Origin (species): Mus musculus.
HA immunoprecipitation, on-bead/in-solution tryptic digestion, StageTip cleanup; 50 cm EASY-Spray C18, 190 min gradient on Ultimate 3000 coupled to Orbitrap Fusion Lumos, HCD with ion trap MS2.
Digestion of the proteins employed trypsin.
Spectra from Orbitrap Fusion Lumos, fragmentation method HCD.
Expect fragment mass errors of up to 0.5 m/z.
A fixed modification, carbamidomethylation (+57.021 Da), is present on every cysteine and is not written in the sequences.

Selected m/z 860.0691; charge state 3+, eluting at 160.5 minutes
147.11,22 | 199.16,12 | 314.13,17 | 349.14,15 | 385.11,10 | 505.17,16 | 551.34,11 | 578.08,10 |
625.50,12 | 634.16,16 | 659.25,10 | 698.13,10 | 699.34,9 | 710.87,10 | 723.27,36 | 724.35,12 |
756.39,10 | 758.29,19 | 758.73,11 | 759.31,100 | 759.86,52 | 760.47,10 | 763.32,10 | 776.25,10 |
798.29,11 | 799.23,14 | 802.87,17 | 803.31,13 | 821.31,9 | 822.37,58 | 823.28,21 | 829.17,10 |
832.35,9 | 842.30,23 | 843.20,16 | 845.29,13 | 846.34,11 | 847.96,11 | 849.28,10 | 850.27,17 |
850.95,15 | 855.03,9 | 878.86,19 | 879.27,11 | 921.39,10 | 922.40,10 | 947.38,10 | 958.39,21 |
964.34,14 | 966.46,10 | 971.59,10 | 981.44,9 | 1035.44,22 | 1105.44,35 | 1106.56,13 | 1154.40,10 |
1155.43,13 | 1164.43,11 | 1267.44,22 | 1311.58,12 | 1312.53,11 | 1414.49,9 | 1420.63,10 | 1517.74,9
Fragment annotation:
147.11: y1 +K
349.14: y3 +SD
505.17: y5 +GV
723.27: y7 +AM[Oxidation]
822.37: y8 +V
921.39: y9 +V
1035.44: y10 +N
1164.43: y11 +E
1311.58: y12 +F
759.31: y19+++
798.29: y20+++ +D
964.34: b8
1154.40: b9 +W[Trp->Kynurenin]
1267.44: b10 +L
1414.49: b11 +F
829.17: b13++ +EN
878.86: b14++ +V
799.23: b7-H2O
947.38: b8-NH3
763.32: b12-H2O++
634.16: b10++ or y6-H2O
724.35: y7 isotope
823.28: y8 isotope
1312.53: y12 isotope
Putative peptide: EGDDRPFFW[Trp->Kynurenin]LFENVVAM[Oxidation]GVSDK
Match confidence: 85%
Could also be: nothing close
Chemical formula: C116H168N28O37S
Error: +0.3 ppm
Matched intensity: 47%
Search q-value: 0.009
Source protein: DNA (cytosine-5)-methyltransferase 3A (Dnmt3a, O88508)
Protein positions: 741-762
Species: Mus musculus